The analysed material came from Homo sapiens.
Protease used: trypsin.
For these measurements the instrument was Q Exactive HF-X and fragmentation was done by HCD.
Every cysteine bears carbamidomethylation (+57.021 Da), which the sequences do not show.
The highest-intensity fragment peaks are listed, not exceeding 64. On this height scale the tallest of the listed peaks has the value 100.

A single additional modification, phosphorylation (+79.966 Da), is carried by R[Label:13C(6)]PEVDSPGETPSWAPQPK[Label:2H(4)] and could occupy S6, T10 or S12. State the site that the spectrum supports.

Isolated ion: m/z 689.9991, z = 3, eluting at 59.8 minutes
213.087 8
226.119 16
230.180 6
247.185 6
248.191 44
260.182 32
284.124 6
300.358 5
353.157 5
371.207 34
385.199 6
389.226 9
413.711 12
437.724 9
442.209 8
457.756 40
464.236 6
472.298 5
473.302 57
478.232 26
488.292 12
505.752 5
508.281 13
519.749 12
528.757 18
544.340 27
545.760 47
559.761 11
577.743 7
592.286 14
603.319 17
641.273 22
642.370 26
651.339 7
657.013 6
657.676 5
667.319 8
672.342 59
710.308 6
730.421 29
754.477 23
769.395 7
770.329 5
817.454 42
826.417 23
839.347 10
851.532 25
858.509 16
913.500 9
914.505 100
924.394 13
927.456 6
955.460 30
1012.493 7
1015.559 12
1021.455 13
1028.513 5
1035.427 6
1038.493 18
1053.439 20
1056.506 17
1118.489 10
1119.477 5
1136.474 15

Judged by y9++ at 508.281, b8 at 924.394 and b9 at 1053.439, the fit is to S6 and not to T10. The ions y8++ at 457.756, y7 at 817.454 and y8 at 914.505 fit S6 and not S12. The peptide is R[Label:13C(6)]PEVDS[Phospho]PGETPSWAPQPK[Label:2H(4)], with the modification on S6.

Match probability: 99%
Peak annotations: y8 914.505 | b6-H3PO4 672.342 | y4 473.302 | y2 248.191 | y7 817.454 | y8++ 457.756 | b2 260.182 | b9-H3PO4 955.460 | y6 730.421 | y5 544.340 | b9-H3PO4++ 478.232 | b8-H3PO4 826.417 | b9 1053.439 | b10-H3PO4++ 528.757 | b5 603.319 | b10-H3PO4 1056.506 | PQ internal 226.119 | b10-H2O 1136.474 | b8 924.394 | y9++ 508.281 | y9 1015.559 | b4 488.292 | b8-H3PO4++ 413.711 | b3 389.226 | PSWA internal 442.209 | PSWAPQ internal 667.319 | b10++ 577.743 | b7-H3PO4 769.395 | y2-H2O 230.180 | b7-H3PO4++ 385.199 | b9-H2O 1035.427 | PGE internal 284.124